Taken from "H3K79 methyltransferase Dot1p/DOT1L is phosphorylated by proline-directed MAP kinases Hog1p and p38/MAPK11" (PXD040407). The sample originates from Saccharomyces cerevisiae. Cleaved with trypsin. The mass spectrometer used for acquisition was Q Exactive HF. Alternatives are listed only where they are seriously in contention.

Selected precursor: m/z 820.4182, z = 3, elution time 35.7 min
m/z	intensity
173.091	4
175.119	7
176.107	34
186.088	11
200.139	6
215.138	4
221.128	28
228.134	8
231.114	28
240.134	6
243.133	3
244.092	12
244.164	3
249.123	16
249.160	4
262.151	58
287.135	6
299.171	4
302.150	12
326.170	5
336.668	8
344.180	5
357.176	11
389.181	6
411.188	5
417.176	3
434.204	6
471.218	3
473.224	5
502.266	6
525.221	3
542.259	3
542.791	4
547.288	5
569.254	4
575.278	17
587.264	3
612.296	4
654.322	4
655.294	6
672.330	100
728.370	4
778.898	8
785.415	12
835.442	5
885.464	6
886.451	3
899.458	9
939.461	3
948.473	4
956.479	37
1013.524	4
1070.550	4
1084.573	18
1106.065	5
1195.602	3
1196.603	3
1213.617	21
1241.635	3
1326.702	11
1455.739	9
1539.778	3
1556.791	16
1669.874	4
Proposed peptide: FTANLNEITEIEKGNLPPTDSR (very high)
Modifications: none
Chemical formula: C106H171N29O38
Theoretical neutral mass: 2458.2340 Da
Precursor mass error: -0.5 ppm
Explained intensity: 85%
Bonds covered: 17 of 21
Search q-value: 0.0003
From protein: Oxysterol-binding protein homolog 3 (OSH3, P38713)
Protein positions: 900-921
Taxon: Saccharomyces cerevisiae
Measured neutral mass: 2458.233 Da
What each peak is:
173.091: internal TA
175.119: y1
186.088: internal AN
200.139: internal NL-CO
215.138: internal IT
221.128: a2
228.134: internal NL
231.114: b2-H2O
243.133: internal EI
244.092: internal NE
249.123: b2
262.151: y2
287.135: internal TAN
299.171: internal ANL
302.150: b3-H2O
326.170: internal EIT-H2O
336.668: y6++
344.180: internal EIT
357.176: internal LNE
411.188: internal PPTD
417.176: b4-NH3
434.204: b4
471.218: internal NLNE
473.224: internal EITE
542.791: y10++
547.288: b5
575.278: y5
654.322: y6-H2O
672.330: y6
728.370: y13++
778.898: y14++
785.415: y7
835.442: y15++
899.458: y8
948.473: y17-NH3++
956.479: y9
1013.524: y18++
1070.550: y19++
1084.573: y10
1106.065: y20++
1195.602: y11-H2O
1196.603: y11-H2O iso1
1213.617: y11
1326.702: y12
1455.739: y13
1556.791: y14
1669.874: y15